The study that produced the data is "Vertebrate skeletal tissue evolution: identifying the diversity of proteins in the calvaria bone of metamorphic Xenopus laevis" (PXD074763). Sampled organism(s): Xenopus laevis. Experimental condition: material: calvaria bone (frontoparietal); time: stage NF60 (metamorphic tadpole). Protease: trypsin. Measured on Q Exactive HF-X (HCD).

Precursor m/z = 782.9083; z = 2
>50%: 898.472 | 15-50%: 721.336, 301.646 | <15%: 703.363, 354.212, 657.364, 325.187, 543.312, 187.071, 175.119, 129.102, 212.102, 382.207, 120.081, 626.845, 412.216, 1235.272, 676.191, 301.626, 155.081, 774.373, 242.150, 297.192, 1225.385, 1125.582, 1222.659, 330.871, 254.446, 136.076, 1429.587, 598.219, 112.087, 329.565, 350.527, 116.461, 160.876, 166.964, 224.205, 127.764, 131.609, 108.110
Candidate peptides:
#1 GEVGPGGIP(ox)GAP(ox)GLAGAR (0.40)
#2 anything else (0.60)
Observed mass: 1563.802 Da
Peak assignments: immonium R-NH3 112.087 | y(1) 175.119 | b(2) 187.071 | internal GPG 212.102 | internal GLA 242.150 | internal PGGI 325.187 | internal P(ox)GLAG 412.216 | y(7) 657.364 | y(10) 898.472 | y(13) 1125.582 | y(14) 1222.659